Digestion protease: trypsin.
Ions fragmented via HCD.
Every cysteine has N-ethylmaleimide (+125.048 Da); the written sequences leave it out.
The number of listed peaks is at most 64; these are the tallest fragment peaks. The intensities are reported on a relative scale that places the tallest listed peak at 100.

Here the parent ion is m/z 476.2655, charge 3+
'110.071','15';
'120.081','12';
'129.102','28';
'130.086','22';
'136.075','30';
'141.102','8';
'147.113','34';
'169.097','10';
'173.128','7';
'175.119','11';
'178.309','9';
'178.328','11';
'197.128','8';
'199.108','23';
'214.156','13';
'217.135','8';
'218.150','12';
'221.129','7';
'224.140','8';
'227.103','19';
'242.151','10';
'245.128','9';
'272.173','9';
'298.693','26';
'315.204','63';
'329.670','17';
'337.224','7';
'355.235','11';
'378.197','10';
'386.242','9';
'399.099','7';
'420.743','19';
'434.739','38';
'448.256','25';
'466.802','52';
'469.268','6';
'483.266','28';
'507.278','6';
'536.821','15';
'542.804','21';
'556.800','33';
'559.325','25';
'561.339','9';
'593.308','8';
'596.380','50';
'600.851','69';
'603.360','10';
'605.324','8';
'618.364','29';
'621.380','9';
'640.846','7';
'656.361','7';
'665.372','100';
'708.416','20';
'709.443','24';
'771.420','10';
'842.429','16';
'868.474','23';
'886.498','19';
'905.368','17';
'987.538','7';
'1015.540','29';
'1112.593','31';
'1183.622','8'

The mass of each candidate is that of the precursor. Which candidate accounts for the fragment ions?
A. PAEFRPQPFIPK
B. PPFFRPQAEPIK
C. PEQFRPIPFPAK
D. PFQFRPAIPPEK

C. For the b and y ions, the match counts are 5 for A, 3 for B, 17 for C and 4 for D.

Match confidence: 99%
Matched peaks: y1 = 147.113; y2 = 218.150; y3 = 315.204; y5 = 559.325; y9++ = 536.821; y10++ = 600.851; y11++ = 665.372; b2 = 227.103; b5++ = 329.670; b6++ = 378.197; b7 = 868.474; b7++ = 434.739; b8++ = 483.266; b9 = 1112.593; b9++ = 556.800; b10++ = 605.324; b11++ = 640.846; y1-H2O = 129.102; y1-NH3 = 130.086; y11-H2O++ = 656.361; a2 = 199.108; internal PA-CO = 141.102; internal PA = 169.097; internal PF-CO = 217.135; internal PF = 245.128; Imm-F = 120.081